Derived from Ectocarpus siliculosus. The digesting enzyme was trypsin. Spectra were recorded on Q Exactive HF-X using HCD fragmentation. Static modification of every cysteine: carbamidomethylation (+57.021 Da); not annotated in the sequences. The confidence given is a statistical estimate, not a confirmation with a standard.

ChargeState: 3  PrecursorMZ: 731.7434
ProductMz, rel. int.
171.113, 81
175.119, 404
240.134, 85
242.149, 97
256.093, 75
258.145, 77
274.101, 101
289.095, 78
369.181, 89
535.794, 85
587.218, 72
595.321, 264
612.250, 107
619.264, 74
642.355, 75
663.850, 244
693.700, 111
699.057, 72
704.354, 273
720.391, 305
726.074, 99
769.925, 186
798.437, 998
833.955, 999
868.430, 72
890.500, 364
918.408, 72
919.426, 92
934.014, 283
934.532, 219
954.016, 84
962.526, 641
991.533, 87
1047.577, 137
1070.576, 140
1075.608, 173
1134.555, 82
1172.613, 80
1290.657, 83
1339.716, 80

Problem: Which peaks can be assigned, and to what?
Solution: 175.119 y1; 595.321 y10²⁺; 663.850 y11²⁺; 720.391 y12²⁺; 769.925 y13²⁺; 798.437 y14²⁺; 833.955 y15²⁺; 890.500 y16²⁺; 934.014 y17²⁺; 962.526 y18²⁺; 1047.577 y20²⁺; 1172.613 y10-NH3; 954.016 y18-NH3²⁺; 726.074 parent-NH3³⁺; 171.113 int(GL); 240.134 int(LGS-H2O); 242.149 int(LAG); 258.145 int(LGS)

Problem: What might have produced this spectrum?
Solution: {"VGLGSLAGVIHPYPTRAESIR": 0.99}

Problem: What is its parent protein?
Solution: Mercuric reductase A (Esi_0098_0083, D7G9I3), residues 352 to 372.

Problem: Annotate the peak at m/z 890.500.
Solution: Peak at m/z 890.500, assigned y16²⁺: the last 16 residues (LAGVIHPYPTRAESIR), charge 2+.